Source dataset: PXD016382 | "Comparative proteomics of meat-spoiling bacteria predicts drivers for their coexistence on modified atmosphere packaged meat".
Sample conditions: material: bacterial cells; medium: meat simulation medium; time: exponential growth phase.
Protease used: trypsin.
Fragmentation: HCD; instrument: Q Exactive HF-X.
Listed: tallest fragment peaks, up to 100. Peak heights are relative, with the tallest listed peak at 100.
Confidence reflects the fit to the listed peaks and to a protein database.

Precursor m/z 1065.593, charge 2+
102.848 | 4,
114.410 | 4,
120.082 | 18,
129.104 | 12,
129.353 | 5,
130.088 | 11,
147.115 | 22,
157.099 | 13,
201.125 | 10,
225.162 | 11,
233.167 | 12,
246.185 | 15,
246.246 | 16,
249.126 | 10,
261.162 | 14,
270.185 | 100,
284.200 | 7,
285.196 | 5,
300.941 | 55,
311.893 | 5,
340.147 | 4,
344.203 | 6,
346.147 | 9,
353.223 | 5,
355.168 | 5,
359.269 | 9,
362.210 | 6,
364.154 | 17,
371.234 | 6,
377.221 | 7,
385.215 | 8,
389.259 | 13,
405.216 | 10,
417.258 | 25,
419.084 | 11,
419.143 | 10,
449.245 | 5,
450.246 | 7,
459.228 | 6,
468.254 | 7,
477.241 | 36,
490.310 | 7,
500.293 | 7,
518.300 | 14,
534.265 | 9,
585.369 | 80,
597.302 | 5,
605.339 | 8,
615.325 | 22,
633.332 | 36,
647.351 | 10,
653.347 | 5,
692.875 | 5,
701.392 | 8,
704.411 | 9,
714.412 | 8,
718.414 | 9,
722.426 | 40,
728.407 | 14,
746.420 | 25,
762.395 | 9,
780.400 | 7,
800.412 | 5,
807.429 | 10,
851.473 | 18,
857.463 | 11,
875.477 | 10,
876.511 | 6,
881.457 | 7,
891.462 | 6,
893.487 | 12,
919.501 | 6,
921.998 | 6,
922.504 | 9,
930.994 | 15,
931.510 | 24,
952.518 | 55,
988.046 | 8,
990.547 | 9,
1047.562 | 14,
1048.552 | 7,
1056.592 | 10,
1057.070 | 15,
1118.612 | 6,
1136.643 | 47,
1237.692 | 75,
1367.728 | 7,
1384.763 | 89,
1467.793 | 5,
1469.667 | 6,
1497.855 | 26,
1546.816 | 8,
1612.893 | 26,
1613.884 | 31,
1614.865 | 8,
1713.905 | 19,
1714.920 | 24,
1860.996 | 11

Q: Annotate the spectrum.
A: 147.115 is y1, 246.185 is y2, 359.269 is y3, 585.369 is y5, 722.426 is y6, 851.473 is y7, 952.518 is y8, 1136.643 is y10, 1237.692 is y11, 1384.763 is y12, 692.875 is y12++, 1497.855 is y13, 1612.893 is y14, 1713.905 is y15, 857.463 is y15++, 1860.996 is y16, 930.994 is y16++, 157.099 is b2, 270.185 is b3, 417.258 is b4, 518.300 is b5, 633.332 is b6, 746.420 is b7, 893.487 is b8, 130.088 is y1-NH3, 704.411 is y6-H2O, 1367.728 is y12-NH3, 921.998 is y16-H2O++, 500.293 is b5-H2O, 615.325 is b6-H2O, 728.407 is b7-H2O, 875.477 is b8-H2O, 1047.562 is b10-H2O, 129.104 is a2, 389.259 is a4, 490.310 is a5, 605.339 is a6, 1056.592 is p-H2O++, 1057.070 is p-NH3++, 233.167 is IF-CO internal, 249.126 is FT internal, 261.162 is IF internal, 344.203 is IFT-H2O internal, 362.210 is IFT internal, 364.154 is FTD internal, 477.241 is IFTD internal, 120.082 is F immonium, 922.504 is y16-H2O++ 13C, 1613.884 is y14 13C, 1714.920 is y15 13C

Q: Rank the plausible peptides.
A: {"GVIFTDIFTALTEHPELVK": "almost certain"}

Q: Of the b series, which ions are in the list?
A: b2, b3, b4, b5, b6, b7 and b8.

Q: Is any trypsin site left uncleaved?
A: The peptide contains none.

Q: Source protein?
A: Fe-S cluster assembly protein SufD (sufD, A0AAW9JWN3, Carnobacterium maltaromaticum), residues 104 to 122.

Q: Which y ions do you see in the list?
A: y1, y2, y3, y5, y6, y7, y8, y10, y11, y12, y13, y14, y15 and y16.